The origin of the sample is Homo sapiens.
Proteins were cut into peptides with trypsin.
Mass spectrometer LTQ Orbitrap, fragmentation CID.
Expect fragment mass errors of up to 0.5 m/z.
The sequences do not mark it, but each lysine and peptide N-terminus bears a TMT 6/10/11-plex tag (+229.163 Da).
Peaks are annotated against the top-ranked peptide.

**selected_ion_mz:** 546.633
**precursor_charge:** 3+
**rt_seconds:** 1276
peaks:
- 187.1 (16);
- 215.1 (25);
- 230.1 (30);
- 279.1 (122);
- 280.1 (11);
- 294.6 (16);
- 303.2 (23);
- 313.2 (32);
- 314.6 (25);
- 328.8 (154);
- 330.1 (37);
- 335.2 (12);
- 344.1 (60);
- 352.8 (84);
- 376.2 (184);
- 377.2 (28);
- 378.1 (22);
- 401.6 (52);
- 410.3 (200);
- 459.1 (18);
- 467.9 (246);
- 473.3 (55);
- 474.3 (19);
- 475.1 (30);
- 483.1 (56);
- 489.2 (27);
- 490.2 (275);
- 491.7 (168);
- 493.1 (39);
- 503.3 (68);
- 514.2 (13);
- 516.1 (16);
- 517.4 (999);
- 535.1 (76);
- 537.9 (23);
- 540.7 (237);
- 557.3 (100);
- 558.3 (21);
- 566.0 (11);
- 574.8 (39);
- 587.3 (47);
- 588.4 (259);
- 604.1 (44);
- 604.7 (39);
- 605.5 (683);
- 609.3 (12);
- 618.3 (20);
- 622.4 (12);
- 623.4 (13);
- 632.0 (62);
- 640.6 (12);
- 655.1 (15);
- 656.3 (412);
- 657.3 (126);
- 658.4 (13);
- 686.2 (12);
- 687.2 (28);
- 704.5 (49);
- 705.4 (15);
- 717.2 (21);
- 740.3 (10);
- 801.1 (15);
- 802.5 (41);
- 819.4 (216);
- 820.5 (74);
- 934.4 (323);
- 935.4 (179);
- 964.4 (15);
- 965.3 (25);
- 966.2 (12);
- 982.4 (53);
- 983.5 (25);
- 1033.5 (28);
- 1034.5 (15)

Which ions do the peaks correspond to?
y1 +K = 376.2 | y2 +N = 490.2 | y3 +D = 605.5 | y3^2 = 303.2 | y4 +V = 704.5 | y4^2 = 352.8 | y6 +YD = 982.4 | y6^2 = 491.7 | b3 +VNN = 557.3 | b3^2 = 279.1 | b4 +V = 656.3 | b4^2 = 328.8 | b6 +YD = 934.4 | b6^2 = 467.9 | b7 +V = 1033.5 | b7^2 = 517.4 | b8^2 +D = 574.8 | y2-NH3 = 473.3 | y3-H2O = 587.3 | y5^2 or b5^2 = 410.3 | y5 or b5 = 819.4 | parent-H2O^3 = 540.7 | y1 isotope = 377.2 | y2-NH3 isotope = 474.3 | b3 isotope = 558.3 | b4 isotope = 657.3 | y4 isotope = 705.4 | b6 isotope = 935.4 | y6 isotope = 983.5 | b7 isotope = 1034.5

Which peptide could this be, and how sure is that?
VNNVYDVDNK [high]

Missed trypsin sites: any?
None.

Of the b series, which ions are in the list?
b3, b4, b6, b7 and b8.

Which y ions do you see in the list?
y1, y2, y3, y4 and y6.

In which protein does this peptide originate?
Ribosome quality control complex subunit NEMF (NEMF, O60524), residues 26 to 35.